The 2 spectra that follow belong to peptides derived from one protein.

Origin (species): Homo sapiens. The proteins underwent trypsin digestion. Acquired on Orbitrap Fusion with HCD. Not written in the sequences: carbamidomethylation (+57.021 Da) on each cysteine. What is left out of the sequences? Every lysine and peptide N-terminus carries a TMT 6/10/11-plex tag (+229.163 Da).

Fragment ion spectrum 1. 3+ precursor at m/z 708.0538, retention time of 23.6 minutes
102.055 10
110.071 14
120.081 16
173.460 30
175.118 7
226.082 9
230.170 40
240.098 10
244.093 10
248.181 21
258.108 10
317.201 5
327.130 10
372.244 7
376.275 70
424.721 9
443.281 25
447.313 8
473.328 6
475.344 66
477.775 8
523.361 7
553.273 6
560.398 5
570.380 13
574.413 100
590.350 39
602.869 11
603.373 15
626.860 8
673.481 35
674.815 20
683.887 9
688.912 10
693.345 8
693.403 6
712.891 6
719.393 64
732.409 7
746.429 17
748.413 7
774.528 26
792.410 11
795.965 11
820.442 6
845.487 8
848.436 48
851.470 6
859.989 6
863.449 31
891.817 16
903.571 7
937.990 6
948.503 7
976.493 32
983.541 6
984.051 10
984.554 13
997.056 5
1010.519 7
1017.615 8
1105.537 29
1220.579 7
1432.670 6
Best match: AAAFEEQENETVVVK (prob. 0.99)
Peak assignments: {"y3+": 574.413, "y1+": 376.275, "y2+": 475.344, "b5+": 719.393, "b6+": 848.436, "tag ion": 230.170, "b4+": 590.350, "y4+": 673.481, "b7+": 976.493, "b8+": 1105.537, "y5+": 774.528, "b3+": 443.281, "F immonium": 120.081, "E immonium": 102.055, "int. EQ": 258.108, "int. EQ-H2O": 240.098, "int. EN": 244.093, "int. EN-H2O": 226.082, "y7+": 1017.615, "b2+": 372.244, "y6+": 903.571, "a7+": 948.503, "a6+": 820.442}

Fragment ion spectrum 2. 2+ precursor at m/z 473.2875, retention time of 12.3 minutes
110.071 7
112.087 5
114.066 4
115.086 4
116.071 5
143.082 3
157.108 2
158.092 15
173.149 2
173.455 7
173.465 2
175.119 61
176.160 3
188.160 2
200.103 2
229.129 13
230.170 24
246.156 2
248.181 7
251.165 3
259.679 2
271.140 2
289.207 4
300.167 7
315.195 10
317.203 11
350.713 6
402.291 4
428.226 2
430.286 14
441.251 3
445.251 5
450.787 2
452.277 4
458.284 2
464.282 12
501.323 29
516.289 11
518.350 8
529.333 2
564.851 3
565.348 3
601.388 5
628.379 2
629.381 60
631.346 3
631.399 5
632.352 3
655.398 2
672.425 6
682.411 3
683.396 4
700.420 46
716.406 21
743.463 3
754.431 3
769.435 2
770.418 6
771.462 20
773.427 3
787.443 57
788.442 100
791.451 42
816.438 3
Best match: SLAQAAR (prob. 0.99)
Peak assignments: {"y1+": 175.119, "b4+": 629.381, "b5+": 700.420, "b3+": 501.323, "tag ion": 230.170, "b6+": 771.462, "y1-NH3+": 158.092, "b2+": 430.286, "y2-NH3+": 229.129, "precursor-H2O++": 464.282, "b1+": 317.203, "y5+": 516.289, "y3-NH3+": 300.167, "a5+": 672.425, "a4+": 601.388, "R-NH3 immonium": 112.087, "y4+": 445.251, "b5-NH3+": 683.396, "a1+": 289.207, "a2+": 402.291, "int. AA-CO": 115.086, "a6+": 743.463, "b6-NH3+": 754.431, "b5-H2O+": 682.411, "int. AA": 143.082, "y2+": 246.156, "y4-NH3+": 428.226, "int. AQA": 271.140, "y1-H2O+": 157.108, "int. AQ": 200.103}

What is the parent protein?
Talin-1 (TLN1, Q9Y490).